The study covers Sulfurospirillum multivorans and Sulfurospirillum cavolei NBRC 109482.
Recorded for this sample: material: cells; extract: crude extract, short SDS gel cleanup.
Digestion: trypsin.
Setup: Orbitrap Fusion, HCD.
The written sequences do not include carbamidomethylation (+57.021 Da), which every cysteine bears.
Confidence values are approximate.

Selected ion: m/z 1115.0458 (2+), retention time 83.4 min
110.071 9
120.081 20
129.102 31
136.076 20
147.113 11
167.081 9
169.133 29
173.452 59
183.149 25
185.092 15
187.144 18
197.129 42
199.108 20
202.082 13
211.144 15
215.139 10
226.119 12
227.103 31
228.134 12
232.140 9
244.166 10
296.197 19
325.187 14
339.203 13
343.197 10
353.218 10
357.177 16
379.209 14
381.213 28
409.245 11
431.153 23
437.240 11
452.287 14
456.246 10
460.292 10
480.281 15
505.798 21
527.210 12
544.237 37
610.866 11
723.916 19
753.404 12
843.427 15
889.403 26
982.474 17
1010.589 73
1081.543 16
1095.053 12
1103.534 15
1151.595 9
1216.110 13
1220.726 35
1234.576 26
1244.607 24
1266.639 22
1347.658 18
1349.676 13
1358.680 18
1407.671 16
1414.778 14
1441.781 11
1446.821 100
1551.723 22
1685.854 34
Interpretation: NSDNLPQLIMTIGAMTGHMGK
Probability correct: 90%
Chemical formula: C93H157N27O30S3; Calculated monoisotopic mass: 2228.0752 Da; Explained intensity: 21%; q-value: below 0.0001; From protein: Molybdopterin oxidoreductase, chain A (SMUL_0274, A0AA86AIZ4); Observed mass: 2228.077 Da
Peak assignments:
| m/z | ion |
|---|---|
| 110.071 | immonium H |
| 129.102 | y1-H2O |
| 147.113 | y1 |
| 202.082 | b2 |
| 431.153 | b4 |
| 527.210 | b5-NH3 |
| 544.237 | b5 |
| 843.427 | y16^2+ |
| 889.403 | y9 |
| 1103.534 | y11 |
| 1234.576 | y12 |
| 1347.658 | y13 |
| 1685.854 | y16 |
Another precursor seems to contribute: TLQSTFGSYYVNDFNLFGR (2+, m/z 1115.03): b2 215.139, y2 232.140, b3 343.197, y3 379.209, y6 753.404, y8 982.474, y9 1081.543, y10 1244.607, y11 1407.671, y13 1551.723